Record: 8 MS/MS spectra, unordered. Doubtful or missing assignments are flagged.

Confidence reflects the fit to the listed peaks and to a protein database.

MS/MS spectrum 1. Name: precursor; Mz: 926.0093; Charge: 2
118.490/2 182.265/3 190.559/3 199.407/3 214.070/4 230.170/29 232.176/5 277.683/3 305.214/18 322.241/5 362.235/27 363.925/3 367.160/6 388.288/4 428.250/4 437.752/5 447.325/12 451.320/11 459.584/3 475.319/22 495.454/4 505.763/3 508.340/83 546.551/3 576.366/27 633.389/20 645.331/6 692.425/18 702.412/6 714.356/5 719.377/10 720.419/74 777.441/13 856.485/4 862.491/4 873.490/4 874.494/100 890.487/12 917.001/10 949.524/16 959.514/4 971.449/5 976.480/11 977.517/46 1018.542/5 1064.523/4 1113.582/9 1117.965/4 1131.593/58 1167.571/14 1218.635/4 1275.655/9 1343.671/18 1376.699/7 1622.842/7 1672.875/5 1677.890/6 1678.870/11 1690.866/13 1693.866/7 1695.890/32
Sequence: (tmtpro)-GLTGSP(ox)GSPGPDGK(tmtpro) (0.75)
What each peak is: tag ion = 305.214 | b1 = 362.235 | PGPD internal = 367.160 | a2 = 447.325 | y1 = 451.320 | b2 = 475.319 | y2 = 508.340 | b3 = 576.366 | b4 = 633.389 | a5 = 692.425 | b5-H2O = 702.412 | b5 = 720.419 | y5 = 777.441 | y6-H2O = 856.485 | a7 = 862.491 | y6 = 874.494 | b7 = 890.487 | prec-H2O^2 = 917.001 | a8 = 949.524 | b8-H2O = 959.514 | b8 = 977.517 | y8 = 1018.542 | b10-H2O = 1113.582 | b10 = 1131.593 | y10 = 1218.635 | y11 = 1275.655 | b12 = 1343.671 | y12 = 1376.699

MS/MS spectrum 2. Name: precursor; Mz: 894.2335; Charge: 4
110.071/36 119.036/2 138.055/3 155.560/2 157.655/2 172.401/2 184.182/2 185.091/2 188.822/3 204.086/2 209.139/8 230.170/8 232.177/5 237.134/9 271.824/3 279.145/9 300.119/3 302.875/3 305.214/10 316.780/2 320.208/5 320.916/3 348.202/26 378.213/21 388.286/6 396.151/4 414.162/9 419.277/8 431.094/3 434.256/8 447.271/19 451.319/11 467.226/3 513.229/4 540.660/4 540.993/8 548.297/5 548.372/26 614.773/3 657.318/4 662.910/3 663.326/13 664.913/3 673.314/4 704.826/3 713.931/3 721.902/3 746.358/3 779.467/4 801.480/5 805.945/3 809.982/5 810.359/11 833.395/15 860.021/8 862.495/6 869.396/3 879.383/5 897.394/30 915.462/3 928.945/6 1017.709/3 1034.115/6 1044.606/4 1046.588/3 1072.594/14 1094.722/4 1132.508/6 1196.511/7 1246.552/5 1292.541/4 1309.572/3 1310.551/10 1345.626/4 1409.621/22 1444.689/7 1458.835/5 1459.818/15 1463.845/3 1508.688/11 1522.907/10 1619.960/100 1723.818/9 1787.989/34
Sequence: (tmtpro)-ENDM(ox)SPSN(deam)NVVPIHVPPTTENK(tmtpro)PK(tmtpro) (0.85); or (tmtpro)-ENDM(ox)SPSNN(deam)VVPIHVPPTTENK(tmtpro)PK(tmtpro) (0.10)
PTMs: a TMTpro tag on the N-terminus, oxidation on M4, deamidation on N8, a TMTpro tag on K22 and a TMTpro tag on K24
What each peak is for the first candidate: imm(H) = 110.071 | SP internal = 185.091 | HV-CO internal = 209.139 | HV internal = 237.134 | PSN(deam) internal = 300.119 | tag ion = 305.214 | PIH internal = 348.202 | PSN(deam)N internal = 414.162 | b1 = 434.256 | VPIH internal = 447.271 | y1 = 451.319 | PSN(deam)NV internal = 513.229 | y9^3 = 540.660 | b2 = 548.297 | y2 = 548.372 | y6^2 = 662.910 | b3 = 663.326 | y9-H2O^2 = 801.480 | b4 = 810.359 | b5-CH4SO = 833.395 | y10^2 = 860.021 | a5 = 869.396 | b5-H2O = 879.383 | b5 = 897.394 | y4 = 1094.722 | b8-CH4SO = 1132.508 | b8 = 1196.511 | b9-CH4SO = 1246.552 | b9-H2O = 1292.541 | b9 = 1310.551 | b10-CH4SO = 1345.626 | b10 = 1409.621 | b11-CH4SO = 1444.689 | b11 = 1508.688 | y8 = 1522.907 | y9 = 1619.960

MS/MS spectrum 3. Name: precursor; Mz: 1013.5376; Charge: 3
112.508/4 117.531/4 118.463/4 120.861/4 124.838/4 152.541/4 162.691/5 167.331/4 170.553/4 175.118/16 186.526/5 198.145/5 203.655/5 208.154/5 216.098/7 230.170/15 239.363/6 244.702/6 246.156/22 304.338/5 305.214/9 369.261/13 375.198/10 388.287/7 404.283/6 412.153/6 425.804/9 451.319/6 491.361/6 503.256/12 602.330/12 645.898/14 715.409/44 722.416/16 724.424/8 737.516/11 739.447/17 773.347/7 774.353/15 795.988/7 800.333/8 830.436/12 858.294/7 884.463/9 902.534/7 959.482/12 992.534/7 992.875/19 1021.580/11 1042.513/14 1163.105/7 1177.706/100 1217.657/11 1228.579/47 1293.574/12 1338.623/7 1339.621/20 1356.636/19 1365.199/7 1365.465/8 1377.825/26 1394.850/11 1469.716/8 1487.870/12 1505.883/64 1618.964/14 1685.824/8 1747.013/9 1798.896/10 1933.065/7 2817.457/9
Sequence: (tmtpro)-K(tmtpro)LETD(-h2o)ISQIQGEM(ox)EDIVQEAR (0.40); or (tmtpro)-K(tmtpro)LE(-h2o)TDISQIQGEM(ox)EDIVQEAR (0.35); or (tmtpro)-K(tmtpro)LET(-h2o)DISQIQGEM(ox)EDIVQEAR (0.15)
What each peak is for the first candidate: y1 = 175.118 | SQ internal = 216.098 | y2 = 246.156 | tag ion = 305.214 | b1^2 = 369.261 | y3 = 375.198 | b2^2 = 425.804 | y4 = 503.256 | y5 = 602.330 | b6^2 = 645.898 | y6 = 715.409 | b1 = 737.516 | y7 = 830.436 | b11^2 = 902.534 | y8 = 959.482 | y9-CH4SO = 1042.513 | b5 = 1177.706 | y11-CH4SO = 1228.579 | y12-CH4SO = 1356.636 | b7 = 1377.825 | y13-CH4SO = 1469.716 | b8-H2O = 1487.870 | b8 = 1505.883 | b9 = 1618.964 | b10 = 1747.013

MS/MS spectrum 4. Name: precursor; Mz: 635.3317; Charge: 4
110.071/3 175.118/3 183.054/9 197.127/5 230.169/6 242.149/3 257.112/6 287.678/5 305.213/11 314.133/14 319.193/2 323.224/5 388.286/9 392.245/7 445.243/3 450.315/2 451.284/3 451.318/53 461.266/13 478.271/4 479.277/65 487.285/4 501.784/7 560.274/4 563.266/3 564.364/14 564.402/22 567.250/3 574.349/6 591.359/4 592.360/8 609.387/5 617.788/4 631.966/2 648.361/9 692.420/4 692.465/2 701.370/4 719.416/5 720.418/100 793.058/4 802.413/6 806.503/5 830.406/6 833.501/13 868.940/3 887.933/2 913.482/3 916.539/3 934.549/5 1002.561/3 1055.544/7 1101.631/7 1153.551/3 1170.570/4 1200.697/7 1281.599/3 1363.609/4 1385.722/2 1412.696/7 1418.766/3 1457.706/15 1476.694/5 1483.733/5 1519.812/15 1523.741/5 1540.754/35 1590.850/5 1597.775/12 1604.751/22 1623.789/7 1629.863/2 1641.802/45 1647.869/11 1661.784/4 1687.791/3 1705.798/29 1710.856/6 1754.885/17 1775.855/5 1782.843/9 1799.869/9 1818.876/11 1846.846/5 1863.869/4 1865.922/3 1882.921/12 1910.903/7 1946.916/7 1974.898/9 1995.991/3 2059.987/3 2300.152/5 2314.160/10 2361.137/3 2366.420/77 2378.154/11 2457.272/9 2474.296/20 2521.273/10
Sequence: (tmtpro)-SSIQITGALEDQM(ox)NQLK(tmtpro) with a calcium ion in place of two protons (+37.947 Da) (unlocalised) (0.90)
What each peak is: IQ internal = 242.149 | tag ion = 305.213 | b1 = 392.245 | a2 = 451.284 | y1 = 451.318 | b2-H2O = 461.266 | b2 = 479.277 | a3 = 564.364 | y2 = 564.402 | b3-H2O = 574.349 | b3 = 592.360 | y7^2 = 617.788 | a4 = 692.420 | y3 = 692.465 | b4 = 720.418 | y4 = 806.503 | b5 = 833.501 | b6-H2O = 916.539 | b6 = 934.549 | y7-CH4SO = 1170.570 | y8 = 1363.609 | y9-CH4SO = 1412.696 | b11 = 1457.706 | y9 = 1476.694 | y10-CH4SO = 1483.733 | y11-CH4SO = 1540.754 | y11 = 1604.751 | y12-CH4SO = 1641.802 | y12-H2O = 1687.791 | y12 = 1705.798 | y13-CH4SO = 1754.885 | b14-CH4SO = 1782.843 | y13 = 1818.876 | b14 = 1846.846 | b15-CH4SO = 1910.903 | a15 = 1946.916 | b15 = 1974.898

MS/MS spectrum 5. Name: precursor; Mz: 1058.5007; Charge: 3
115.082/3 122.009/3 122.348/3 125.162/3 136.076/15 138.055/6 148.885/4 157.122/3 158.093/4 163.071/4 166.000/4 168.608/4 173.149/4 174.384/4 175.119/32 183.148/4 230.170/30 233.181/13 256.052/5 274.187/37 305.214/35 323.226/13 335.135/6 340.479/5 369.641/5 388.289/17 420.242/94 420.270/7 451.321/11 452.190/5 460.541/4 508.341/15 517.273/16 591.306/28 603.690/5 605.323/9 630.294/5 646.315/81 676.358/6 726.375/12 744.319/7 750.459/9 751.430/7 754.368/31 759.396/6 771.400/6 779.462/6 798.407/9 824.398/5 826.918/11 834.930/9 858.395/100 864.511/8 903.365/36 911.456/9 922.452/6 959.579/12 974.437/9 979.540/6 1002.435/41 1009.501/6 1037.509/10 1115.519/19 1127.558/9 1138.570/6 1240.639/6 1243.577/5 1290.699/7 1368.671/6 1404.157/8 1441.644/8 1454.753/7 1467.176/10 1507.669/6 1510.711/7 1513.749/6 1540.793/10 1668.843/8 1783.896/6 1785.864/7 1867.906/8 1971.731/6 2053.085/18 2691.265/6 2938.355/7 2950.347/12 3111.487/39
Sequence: [+304.2071]-N[+0.9840]GNYC[+45.9877]VLQM[+15.9949]DQSYK[+304.2071]PDENEVR (0.90)
What each peak is: imm(Y) = 136.076 | y1-NH3 = 158.093 | y1 = 175.119 | y2 = 274.187 | tag ion = 305.214 | GNY internal = 335.135 | b1 = 420.242 | y4 = 517.273 | b3 = 591.306 | y5 = 646.315 | a4 = 726.375 | y6-NH3 = 744.319 | b4 = 754.368 | y11^2 = 834.930 | y7 = 858.395 | b5 = 903.365 | a6 = 974.437 | b6 = 1002.435 | b7 = 1115.519 | y16-NH3^2 = 1127.558 | b8 = 1243.577 | y8 = 1290.699 | b19-H2O^2 = 1441.644 | y10 = 1540.793 | y11 = 1668.843

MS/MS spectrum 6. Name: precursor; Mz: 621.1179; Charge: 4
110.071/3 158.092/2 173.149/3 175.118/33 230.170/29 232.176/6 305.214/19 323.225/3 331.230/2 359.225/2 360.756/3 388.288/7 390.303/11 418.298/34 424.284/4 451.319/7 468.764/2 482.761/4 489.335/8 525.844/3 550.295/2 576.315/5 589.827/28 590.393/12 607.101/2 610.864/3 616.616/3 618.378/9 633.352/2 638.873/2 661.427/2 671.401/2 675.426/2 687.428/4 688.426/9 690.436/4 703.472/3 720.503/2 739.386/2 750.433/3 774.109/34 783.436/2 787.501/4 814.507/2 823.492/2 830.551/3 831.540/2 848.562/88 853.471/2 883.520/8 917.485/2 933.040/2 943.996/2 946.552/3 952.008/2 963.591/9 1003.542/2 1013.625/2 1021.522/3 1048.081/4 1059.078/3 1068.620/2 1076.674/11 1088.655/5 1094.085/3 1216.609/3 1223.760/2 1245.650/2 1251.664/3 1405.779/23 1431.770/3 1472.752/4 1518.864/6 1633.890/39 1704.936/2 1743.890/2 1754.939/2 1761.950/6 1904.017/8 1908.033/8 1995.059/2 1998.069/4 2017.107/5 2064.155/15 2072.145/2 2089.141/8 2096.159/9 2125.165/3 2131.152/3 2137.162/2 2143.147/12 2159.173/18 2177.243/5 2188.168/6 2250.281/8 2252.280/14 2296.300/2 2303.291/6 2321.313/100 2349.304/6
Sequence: (tmtpro)-IAEK(tmtpro)D(-h2o)EEIDQLK(tmtpro)R (0.45); or (tmtpro)-IAEK(tmtpro)DE(-h2o)EIDQLK(tmtpro)R (0.40)
What each peak is for the first candidate: y1-NH3 = 158.092 | y1 = 175.118 | tag ion = 305.214 | y3^2 = 360.756 | a1 = 390.303 | b1 = 418.298 | b2 = 489.335 | b4^2 = 525.844 | prec-H2O^4 = 616.616 | b3 = 618.378 | b6^2 = 638.873 | y3-NH3 = 703.472 | y3 = 720.503 | y4-H2O = 830.551 | y4-NH3 = 831.540 | y4 = 848.562 | y5 = 963.591 | y6 = 1076.674 | b7 = 1405.779 | y9 = 1431.770 | b8 = 1518.864 | b9 = 1633.890 | b10 = 1761.950 | y12 = 2064.155

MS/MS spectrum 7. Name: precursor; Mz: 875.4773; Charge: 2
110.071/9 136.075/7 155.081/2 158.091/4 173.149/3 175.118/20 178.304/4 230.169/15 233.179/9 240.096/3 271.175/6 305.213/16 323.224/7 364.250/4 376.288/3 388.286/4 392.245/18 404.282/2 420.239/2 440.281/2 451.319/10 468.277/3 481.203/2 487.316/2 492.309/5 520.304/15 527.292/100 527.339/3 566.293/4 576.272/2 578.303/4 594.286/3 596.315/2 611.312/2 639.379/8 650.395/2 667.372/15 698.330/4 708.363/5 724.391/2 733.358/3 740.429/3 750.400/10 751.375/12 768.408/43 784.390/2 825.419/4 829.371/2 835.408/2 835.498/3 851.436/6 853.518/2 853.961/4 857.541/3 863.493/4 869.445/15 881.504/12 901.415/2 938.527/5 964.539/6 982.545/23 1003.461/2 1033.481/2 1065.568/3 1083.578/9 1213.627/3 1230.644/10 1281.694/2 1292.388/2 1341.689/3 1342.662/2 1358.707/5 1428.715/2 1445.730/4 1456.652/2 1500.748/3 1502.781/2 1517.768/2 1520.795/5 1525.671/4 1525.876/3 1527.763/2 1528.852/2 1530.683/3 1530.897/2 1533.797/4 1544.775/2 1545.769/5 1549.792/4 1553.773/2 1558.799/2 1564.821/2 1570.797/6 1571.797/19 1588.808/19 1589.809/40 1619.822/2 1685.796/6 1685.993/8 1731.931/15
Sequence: (tmtpro)-SQFTITPGSE(-h2o)QIR (0.55); or (tmtpro)-SQFTITPGS(-h2o)EQIR (0.30)
What each peak is for the first candidate: PG internal = 155.081 | y1-NH3 = 158.091 | y1 = 175.118 | E(-h2o)Q internal = 240.096 | y2-NH3 = 271.175 | tag ion = 305.213 | a1 = 364.250 | b1 = 392.245 | PGSE(-h2o)Q internal = 481.203 | a2 = 492.309 | b2 = 520.304 | y4 = 527.292 | PGSE(-h2o)QI internal = 594.286 | y5-H2O = 596.315 | a3 = 639.379 | b3 = 667.372 | y7-NH3 = 751.375 | y8-H2O = 851.436 | b5-H2O = 863.493 | y8 = 869.445 | b5 = 881.504 | b6-H2O = 964.539 | b6 = 982.545 | y10-H2O = 1065.568 | y10 = 1083.578 | y11-NH3 = 1213.627 | y11 = 1230.644 | y12 = 1358.707 | b11-NH3 = 1445.730 | b12-NH3 = 1558.799

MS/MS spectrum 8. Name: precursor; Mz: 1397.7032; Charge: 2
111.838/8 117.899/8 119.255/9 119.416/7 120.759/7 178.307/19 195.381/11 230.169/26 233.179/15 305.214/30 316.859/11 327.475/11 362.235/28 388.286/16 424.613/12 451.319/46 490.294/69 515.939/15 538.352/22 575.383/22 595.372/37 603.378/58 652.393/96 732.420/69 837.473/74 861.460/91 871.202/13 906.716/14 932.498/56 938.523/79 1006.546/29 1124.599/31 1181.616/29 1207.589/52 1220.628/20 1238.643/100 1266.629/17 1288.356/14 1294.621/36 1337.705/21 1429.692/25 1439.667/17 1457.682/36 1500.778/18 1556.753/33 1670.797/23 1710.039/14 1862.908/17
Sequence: (tmtpro)-GQIEEAGW(diox)SYVGGWTGQGGSK(tmtpro) (0.90)
PTMs: a TMTpro tag on the N-terminus, dioxidation on W8 and a TMTpro tag on K21
What each peak is: tag ion = 305.214 | b1 = 362.235 | y1 = 451.319 | b2 = 490.294 | y2 = 538.352 | a3 = 575.383 | y3 = 595.372 | b3 = 603.378 | y4 = 652.393 | b4 = 732.420 | y6 = 837.473 | b5 = 861.460 | b6 = 932.498 | y7 = 938.523 | y8 = 1124.599 | y9 = 1181.616 | b8 = 1207.589 | y10-H2O = 1220.628 | y10 = 1238.643 | a9 = 1266.629 | b9 = 1294.621 | y11 = 1337.705 | a10 = 1429.692 | b10-H2O = 1439.667 | b10 = 1457.682 | y12 = 1500.778 | b11 = 1556.753 | b13 = 1670.797 | y15 = 1862.908

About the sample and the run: The sample under study is from Mus musculus. For digestion, trypsin was used. The measurements were made on Orbitrap Fusion Lumos.